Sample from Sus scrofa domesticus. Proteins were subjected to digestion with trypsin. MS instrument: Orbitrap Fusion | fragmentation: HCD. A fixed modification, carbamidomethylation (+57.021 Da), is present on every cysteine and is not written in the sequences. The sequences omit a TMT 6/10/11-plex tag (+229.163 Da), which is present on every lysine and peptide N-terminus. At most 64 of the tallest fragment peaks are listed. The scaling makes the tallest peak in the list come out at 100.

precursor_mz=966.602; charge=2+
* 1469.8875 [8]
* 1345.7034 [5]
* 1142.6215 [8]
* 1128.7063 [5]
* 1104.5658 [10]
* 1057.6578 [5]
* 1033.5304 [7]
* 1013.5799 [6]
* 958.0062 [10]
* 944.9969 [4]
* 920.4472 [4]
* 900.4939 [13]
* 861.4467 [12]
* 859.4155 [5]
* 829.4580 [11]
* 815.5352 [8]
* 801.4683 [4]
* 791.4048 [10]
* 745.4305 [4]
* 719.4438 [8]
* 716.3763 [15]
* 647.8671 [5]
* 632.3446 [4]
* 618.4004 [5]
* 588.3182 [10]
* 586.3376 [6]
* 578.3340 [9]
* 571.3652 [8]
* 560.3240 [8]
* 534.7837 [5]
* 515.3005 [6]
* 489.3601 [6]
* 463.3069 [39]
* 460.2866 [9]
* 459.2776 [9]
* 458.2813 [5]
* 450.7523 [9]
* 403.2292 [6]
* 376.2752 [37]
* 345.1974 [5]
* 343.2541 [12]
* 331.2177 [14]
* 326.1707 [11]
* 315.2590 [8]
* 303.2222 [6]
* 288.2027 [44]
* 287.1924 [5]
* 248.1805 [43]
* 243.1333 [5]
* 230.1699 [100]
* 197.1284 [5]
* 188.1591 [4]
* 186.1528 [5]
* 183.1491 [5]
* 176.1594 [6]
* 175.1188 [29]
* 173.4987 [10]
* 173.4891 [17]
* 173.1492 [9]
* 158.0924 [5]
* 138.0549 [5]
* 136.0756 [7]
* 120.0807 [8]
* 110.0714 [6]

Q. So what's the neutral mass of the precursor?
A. The calculation (m/z − 1.00728) × 2 returns 1931.189 Da.

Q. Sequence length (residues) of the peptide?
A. The peptide is 11 residues long.

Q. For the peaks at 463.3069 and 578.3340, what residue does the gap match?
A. The gap comes to 115.0271. The residue that fits is asparagine (N) with deamidation, residue mass 115.0269.

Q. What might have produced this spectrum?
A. LKDLEALLN[+0.9840]SK 98%

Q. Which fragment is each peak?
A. cleaved tag (230.1699), a1 (315.2590), b1 (343.2541), y1 (376.2752), y2 (463.3069), y3-H2O (560.3240), y3 (578.3340), b3 (815.5352), b5 (1057.6578), b6 (1128.7063), b9 (1469.8875)